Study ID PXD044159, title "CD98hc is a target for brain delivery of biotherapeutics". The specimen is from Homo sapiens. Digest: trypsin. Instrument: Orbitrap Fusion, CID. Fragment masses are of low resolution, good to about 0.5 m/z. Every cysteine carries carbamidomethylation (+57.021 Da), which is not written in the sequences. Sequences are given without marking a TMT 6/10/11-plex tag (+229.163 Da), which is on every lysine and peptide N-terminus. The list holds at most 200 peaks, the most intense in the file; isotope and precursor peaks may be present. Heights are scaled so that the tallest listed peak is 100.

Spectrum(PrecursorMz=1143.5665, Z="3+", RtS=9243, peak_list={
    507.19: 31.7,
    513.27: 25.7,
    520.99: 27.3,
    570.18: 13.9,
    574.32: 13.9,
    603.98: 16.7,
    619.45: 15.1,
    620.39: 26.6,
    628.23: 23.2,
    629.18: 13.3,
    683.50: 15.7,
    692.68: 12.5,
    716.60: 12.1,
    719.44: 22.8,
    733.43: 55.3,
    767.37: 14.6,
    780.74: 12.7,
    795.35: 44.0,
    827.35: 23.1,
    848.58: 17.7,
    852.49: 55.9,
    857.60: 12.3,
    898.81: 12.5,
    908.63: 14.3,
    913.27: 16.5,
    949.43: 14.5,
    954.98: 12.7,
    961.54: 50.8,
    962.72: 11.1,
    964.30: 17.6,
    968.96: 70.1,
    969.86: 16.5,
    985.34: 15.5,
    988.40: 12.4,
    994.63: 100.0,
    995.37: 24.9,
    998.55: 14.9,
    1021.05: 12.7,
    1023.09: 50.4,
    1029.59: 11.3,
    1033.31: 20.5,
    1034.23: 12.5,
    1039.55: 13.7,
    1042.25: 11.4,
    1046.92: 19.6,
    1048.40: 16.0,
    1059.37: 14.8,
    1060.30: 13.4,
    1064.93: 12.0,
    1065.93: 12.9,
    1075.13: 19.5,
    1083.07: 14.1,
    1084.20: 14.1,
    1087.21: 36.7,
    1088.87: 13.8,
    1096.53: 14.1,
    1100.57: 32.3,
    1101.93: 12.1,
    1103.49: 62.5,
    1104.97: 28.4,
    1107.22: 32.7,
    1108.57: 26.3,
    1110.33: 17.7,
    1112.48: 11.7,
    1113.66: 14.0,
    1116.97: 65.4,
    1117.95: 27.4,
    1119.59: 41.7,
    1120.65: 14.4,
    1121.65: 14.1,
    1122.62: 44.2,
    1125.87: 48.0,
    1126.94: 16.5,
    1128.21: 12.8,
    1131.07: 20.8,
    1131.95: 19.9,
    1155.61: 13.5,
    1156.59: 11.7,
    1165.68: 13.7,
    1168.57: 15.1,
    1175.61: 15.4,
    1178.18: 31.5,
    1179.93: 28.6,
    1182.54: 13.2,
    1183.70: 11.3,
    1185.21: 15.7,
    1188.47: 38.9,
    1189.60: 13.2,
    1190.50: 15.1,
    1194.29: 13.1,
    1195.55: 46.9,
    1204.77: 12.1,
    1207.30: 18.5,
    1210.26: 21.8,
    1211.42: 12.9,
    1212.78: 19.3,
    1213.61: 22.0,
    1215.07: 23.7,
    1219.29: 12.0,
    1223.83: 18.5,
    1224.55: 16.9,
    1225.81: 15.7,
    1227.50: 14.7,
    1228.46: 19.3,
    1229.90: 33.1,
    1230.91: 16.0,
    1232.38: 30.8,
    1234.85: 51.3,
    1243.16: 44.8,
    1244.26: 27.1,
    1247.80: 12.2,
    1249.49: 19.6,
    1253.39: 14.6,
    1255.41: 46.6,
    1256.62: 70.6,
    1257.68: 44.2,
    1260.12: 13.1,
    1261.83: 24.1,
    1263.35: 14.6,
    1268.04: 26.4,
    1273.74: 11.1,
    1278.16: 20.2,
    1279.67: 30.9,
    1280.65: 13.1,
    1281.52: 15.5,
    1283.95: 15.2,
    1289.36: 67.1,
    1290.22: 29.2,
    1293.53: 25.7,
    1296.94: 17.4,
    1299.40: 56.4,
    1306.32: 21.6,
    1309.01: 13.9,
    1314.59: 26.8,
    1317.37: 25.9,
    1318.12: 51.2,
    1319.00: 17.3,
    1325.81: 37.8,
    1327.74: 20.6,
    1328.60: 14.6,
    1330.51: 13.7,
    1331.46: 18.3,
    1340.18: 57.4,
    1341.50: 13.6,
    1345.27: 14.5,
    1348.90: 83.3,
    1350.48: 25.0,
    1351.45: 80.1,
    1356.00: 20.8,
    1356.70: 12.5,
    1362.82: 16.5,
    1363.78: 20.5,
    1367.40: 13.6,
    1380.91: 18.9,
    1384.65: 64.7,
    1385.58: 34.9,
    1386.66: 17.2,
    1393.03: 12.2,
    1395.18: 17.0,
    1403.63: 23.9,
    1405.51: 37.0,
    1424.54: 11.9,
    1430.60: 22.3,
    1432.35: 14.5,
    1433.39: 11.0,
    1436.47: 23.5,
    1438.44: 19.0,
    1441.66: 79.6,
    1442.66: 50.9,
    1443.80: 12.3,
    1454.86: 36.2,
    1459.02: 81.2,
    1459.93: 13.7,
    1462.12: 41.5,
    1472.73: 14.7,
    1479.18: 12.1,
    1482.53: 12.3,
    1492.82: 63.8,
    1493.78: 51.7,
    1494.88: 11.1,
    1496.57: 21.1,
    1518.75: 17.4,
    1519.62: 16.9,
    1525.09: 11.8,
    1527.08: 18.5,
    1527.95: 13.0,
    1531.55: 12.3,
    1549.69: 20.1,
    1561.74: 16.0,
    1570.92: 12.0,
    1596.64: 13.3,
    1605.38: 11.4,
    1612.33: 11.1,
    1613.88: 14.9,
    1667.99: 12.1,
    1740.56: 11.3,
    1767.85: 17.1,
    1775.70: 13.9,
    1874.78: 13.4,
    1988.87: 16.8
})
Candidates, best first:
* GPEGPQGPP[Oxidation]GHQGP[Oxidation]P[Oxidation]GPDECEILDIIMK [30%]
* GPEGPQGPP[Oxidation]GHQGPP[Oxidation]GP[Oxidation]DECEILDIIMK [30%]
* GPEGPQGP[Oxidation]PGHQGP[Oxidation]P[Oxidation]GPDECEILDIIMK [5%]
* GPEGPQGP[Oxidation]PGHQGPP[Oxidation]GP[Oxidation]DECEILDIIMK [5%]
Ions assigned for the first candidate: 507.19 y2, 620.39 y3, 733.43 y4, 848.58 y5, 961.54 y6, 1363.78 y9, 1492.82 y10, 994.63 y15^2, 1023.09 y16^2, 1087.21 y17^2, 1155.61 y18^2, 1289.36 y21^2, 1318.12 y22^2, 1459.02 y25^2, 513.27 b3, 795.35 b6, 852.49 b7, 949.43 b8, 1119.59 b10, 1256.62 b11, 1384.65 b12, 1441.66 b13, 968.96 b18^2, 1113.66 b20^2, 1178.18 b21^2, 1234.85 b22^2, 1348.90 b24^2, 1405.51 b25^2, 1462.12 b26^2, 962.72 y6 iso1, 1120.65 b10 iso1, 1257.68 b11 iso1, 1385.58 b12 iso1, 1442.66 b13 iso1, 1493.78 y10 iso1